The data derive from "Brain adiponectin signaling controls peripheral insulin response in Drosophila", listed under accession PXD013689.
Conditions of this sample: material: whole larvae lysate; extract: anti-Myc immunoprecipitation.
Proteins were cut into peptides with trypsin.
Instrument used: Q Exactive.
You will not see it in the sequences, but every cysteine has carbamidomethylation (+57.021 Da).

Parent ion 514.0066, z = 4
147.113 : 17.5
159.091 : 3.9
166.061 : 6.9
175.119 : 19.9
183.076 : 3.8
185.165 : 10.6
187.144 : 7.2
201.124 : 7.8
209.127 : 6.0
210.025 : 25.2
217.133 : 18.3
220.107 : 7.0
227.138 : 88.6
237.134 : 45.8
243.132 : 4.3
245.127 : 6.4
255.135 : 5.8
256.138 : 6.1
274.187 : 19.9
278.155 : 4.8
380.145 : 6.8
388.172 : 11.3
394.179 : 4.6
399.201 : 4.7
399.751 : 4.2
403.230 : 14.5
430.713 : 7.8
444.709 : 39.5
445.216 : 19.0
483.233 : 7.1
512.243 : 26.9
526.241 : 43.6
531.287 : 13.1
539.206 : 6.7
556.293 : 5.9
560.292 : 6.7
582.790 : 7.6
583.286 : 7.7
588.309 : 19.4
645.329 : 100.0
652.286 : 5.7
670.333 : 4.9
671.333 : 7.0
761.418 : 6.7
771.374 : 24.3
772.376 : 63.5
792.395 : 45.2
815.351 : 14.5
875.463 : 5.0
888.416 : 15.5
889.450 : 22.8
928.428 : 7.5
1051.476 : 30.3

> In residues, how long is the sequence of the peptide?
18 residues long.

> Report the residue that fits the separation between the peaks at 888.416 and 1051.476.
The observed gap, 163.060, agrees with the residue mass of tyrosine (Y), 163.063.

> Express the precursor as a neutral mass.
A neutral mass of 2051.997 Da follows from (m/z − 1.00728) × 4.

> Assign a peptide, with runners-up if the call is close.
  VHPSHGCLYIPFGGQEVR (near certain)

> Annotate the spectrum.
645.329 = y6 | 237.134 = b2 | 792.395 = y7 | 526.241 = b9^2+ | 444.709 = b8^2+ | 1051.476 = b9 | 889.450 = y8 | 175.119 = y1 | 274.187 = y2 | 588.309 = y5 | 217.133 = internal-PF-28 | 888.416 = b8 | 403.230 = y3 | 531.287 = y4 | 388.172 = b7^2+ | 430.713 = y15^4+ | 582.790 = b10^2+ | 539.206 = internal-PSHGC | 245.127 = internal-PF | 652.286 = internal-PSHGCL